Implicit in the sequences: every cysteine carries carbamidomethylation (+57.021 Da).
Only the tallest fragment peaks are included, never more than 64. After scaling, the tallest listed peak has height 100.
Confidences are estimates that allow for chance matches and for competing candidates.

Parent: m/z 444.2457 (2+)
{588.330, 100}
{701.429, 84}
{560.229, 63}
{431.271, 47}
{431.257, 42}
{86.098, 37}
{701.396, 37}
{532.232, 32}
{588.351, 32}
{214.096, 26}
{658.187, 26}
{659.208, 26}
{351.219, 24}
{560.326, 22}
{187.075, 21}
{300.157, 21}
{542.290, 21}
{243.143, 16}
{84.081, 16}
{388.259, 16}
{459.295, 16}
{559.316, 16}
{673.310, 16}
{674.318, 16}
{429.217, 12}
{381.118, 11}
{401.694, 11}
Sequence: DALEAAGLK (0.99)
Modified residues: none; Elemental formula: C38H66N10O14; Theoretical neutral mass: 886.4760 Da; Precursor error: +1.0 ppm; Explained intensity: 42%; Backbone bonds with an ion: 4 of 8; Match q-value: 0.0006; Precursor neutral mass: 886.477 Da; Order not shown by the fragments: D1-A2, A6-K9
Explained peaks:
84.08 → imm. K-NH3
86.10 → imm. L/I
187.08 → b2
300.16 → b3
351.22 → y7++
388.26 → y4
459.30 → y5
588.33 → y6
701.43 → y7

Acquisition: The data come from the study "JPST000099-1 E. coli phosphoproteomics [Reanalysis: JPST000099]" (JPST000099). Sample species: Escherichia coli. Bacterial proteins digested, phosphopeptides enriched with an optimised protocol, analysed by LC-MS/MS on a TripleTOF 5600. The protease here was trypsin. The mass spectrometer was TripleTOF 5600.